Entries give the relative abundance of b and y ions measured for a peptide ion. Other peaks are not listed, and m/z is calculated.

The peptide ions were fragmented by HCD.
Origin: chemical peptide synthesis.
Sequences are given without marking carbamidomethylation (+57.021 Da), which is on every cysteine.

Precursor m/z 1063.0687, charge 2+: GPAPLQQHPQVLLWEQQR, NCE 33
155.081: 13 "b2", 175.119: 40 "y1", 226.119: 12 "b3", 431.236: 15 "y3", 560.279: 12 "y4",
564.314: 7 "b6", 717.386: 13 "y11++", 746.358: 16 "y5", 829.432: 21 "b8", 859.442: 14 "y6",
950.513: 10 "y15++", 972.526: 14 "y7", 1071.595: 10 "y8", 1296.706: 100 "y10", 1433.765: 15 "y11"

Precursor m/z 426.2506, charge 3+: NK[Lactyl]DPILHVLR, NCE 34
175.119: 66 "y1", 262.669: 31 "y4++", 288.203: 23 "y2", 315.166: 17 "b2", 319.211: 14 "y5++",
375.753: 4 "y6++", 387.271: 41 "y3", 424.279: 38 "y7++", 430.193: 7 "b3", 445.740: 4 "b7++",
524.330: 84 "y4", 637.414: 100 "y5", 750.498: 26 "y6", 847.551: 35 "y7"

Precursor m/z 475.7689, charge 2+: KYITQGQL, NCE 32
132.102: 85 "y1", 260.160: 9 "y2", 292.166: 22 "b2", 317.182: 11 "y3", 317.682: 4 "b5++",
346.192: 9 "b6++", 405.250: 100 "b3", 445.241: 5 "y4", 506.297: 41 "b4", 546.288: 6 "y5",
634.356: 47 "b5", 691.377: 42 "b6", 819.436: 43 "b7"

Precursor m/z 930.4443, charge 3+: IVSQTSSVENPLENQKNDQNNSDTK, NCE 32
147.113: 11 "y1", 213.160: 100 "b2", 248.160: 80 "y2", 300.192: 18 "b3", 363.187: 16 "y3",
428.250: 5 "b4", 450.219: 19 "y4", 529.298: 6 "b5", 564.262: 19 "y5", 582.268: 10 "y10++",
646.297: 4 "y11++", 678.305: 20 "y6", 703.319: 5 "y12++", 767.840: 8 "y13++", 806.364: 31 "y7",
872.908: 82 "y15++", 921.391: 39 "y8", 929.930: 34 "y16++", 994.451: 39 "y17++", 1035.434: 51 "y9",
1043.985: 23 "y18++", 1045.516: 4 "b10", 1087.501: 30 "y19++", 1131.017: 40 "y20++", 1163.529: 27 "y10",
1181.541: 54 "y21++", 1271.586: 6 "b23++", 1289.087: 35 "y23++", 1291.587: 6 "y11", 1405.630: 33 "y12",
1534.673: 23 "y13", 1647.757: 4 "y14", 1744.810: 24 "y15", 1858.853: 8 "y16", 1987.895: 4 "y17"

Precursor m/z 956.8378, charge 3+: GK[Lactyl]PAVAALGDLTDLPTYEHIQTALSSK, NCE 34
147.113: 14 "y1", 234.145: 12 "y2", 258.145: 56 "b2", 321.177: 20 "y3", 426.235: 12 "b4",
434.261: 11 "y4", 505.298: 8 "y5", 525.303: 11 "b5", 596.340: 7 "b6", 606.346: 16 "y6",
667.377: 7 "b7", 734.404: 23 "y7", 737.880: 29 "y13++", 780.461: 5 "b8", 794.422: 20 "y14++",
847.488: 13 "y8", 984.547: 27 "y9", 1045.026: 10 "y19++", 1113.590: 12 "y10", 1137.087: 6 "y21++",
1172.605: 12 "y22++", 1276.653: 12 "y11", 1377.701: 10 "y12", 1474.754: 100 "y13", 1587.838: 14 "y14",
1702.865: 13 "y15", 1803.912: 8 "y16"

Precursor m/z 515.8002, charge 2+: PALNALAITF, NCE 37
166.086: 100 "y1", 169.097: 23 "b2", 267.134: 55 "y2", 282.181: 21 "b3", 396.224: 21 "b4",
467.261: 46 "b5", 580.345: 21 "b6", 651.382: 18 "b7"

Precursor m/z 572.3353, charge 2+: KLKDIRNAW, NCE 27
205.097: 11 "y1", 242.186: 20 "b2", 276.134: 4 "y2", 370.281: 12 "b3", 434.772: 4 "b7++",
451.746: 41 "y7++", 470.290: 29 "b8++", 485.308: 22 "b4", 508.288: 29 "y8++", 546.278: 8 "y4",
659.362: 71 "y5", 774.389: 55 "y6", 902.484: 100 "y7", 939.573: 5 "b8", 1015.568: 61 "y8"

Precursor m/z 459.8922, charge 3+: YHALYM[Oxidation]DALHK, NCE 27
147.113: 21 "y1", 199.132: 5 "y3++", 234.650: 13 "y4++", 243.129: 5 "b4++", 284.172: 33 "y2",
292.164: 11 "y5++", 301.130: 100 "b2", 365.681: 22 "y6++", 372.167: 39 "b3", 397.256: 25 "y3",
398.178: 15 "b6++", 447.213: 42 "y7++", 455.692: 11 "b7++", 468.293: 38 "y4", 485.251: 62 "b4",
491.210: 5 "b8++", 503.755: 25 "y8++", 539.273: 55 "y9++", 583.320: 98 "y5", 607.803: 28 "y10++",
648.314: 76 "b5", 730.355: 26 "y6", 893.419: 19 "y7", 910.376: 12 "b7", 981.413: 5 "b8",
1094.498: 6 "b9"

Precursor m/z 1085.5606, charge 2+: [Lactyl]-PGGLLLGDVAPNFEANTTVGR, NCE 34
170.081: 4 "b1", 175.119: 18 "y1", 227.103: 12 "b2", 232.140: 13 "y2", 284.124: 83 "b3",
331.209: 3 "y3", 397.208: 100 "b4", 432.257: 5 "y4", 510.292: 42 "b5", 533.304: 3 "y5",
623.376: 7 "b6", 718.384: 11 "y7", 847.427: 5 "y8", 965.530: 3 "b10", 1108.538: 4 "y10",
1205.591: 69 "y11", 1276.628: 32 "y12", 1375.696: 13 "y13", 1490.723: 9 "y14", 1547.745: 26 "y15",
1660.829: 7 "y16"